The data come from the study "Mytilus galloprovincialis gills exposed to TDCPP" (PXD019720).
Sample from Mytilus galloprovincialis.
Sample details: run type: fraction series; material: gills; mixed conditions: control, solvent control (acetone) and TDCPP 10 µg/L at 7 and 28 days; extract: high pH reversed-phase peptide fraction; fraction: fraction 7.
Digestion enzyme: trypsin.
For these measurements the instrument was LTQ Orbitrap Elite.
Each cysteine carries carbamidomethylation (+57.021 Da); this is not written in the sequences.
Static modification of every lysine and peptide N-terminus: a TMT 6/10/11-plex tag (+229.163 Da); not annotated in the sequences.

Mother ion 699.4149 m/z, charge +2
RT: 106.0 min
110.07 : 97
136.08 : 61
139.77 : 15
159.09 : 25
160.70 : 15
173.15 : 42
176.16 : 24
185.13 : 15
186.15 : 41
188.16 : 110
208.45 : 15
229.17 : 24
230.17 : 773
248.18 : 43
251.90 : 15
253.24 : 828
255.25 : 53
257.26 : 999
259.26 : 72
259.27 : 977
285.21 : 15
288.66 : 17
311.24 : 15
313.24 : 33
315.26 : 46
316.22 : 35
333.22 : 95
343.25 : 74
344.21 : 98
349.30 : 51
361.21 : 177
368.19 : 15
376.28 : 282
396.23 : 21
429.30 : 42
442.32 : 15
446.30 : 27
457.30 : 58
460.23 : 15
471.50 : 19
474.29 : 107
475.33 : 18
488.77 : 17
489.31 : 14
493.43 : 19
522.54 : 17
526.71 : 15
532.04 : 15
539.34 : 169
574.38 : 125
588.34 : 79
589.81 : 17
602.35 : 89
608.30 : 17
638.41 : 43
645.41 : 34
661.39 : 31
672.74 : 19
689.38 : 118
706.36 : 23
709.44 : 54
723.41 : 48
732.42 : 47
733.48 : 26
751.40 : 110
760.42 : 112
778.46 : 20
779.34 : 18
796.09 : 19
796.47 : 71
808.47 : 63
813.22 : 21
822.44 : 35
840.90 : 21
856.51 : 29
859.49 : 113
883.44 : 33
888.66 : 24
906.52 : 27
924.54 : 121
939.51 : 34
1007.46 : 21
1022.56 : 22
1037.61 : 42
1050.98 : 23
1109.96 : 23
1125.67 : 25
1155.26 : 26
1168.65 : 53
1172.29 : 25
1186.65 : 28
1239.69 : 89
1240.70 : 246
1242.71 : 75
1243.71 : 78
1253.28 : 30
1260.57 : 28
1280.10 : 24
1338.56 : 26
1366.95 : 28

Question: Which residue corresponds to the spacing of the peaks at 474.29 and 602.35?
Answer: The two peaks differ by 128.06; this matches glutamine (Q), residue mass 128.06.

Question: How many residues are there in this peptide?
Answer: Residues: 8.

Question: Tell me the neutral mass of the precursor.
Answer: 1396.815 Da, found by subtracting 1.00728 from the m/z and multiplying the difference by 2.

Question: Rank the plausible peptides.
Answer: MIQSAVYK [very high]

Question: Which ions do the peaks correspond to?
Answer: 136.08 [Imm-Y] | 230.17 [cleaved tag] | 333.22 [a1] | 361.21 [b1] | 376.28 [y1] | 446.30 [a2] | 474.29 [b2] | 539.34 [y2] | 602.35 [b3] | 638.41 [y3] | 661.39 [a4] | 689.38 [b4] | 709.44 [y4] | 732.42 [a5] | 760.42 [b5] | 778.46 [y5-H2O] | 796.47 [y5] | 859.49 [b6] | 906.52 [y6-H2O] | 924.54 [y6] | 1022.56 [b7] | 1037.61 [y7]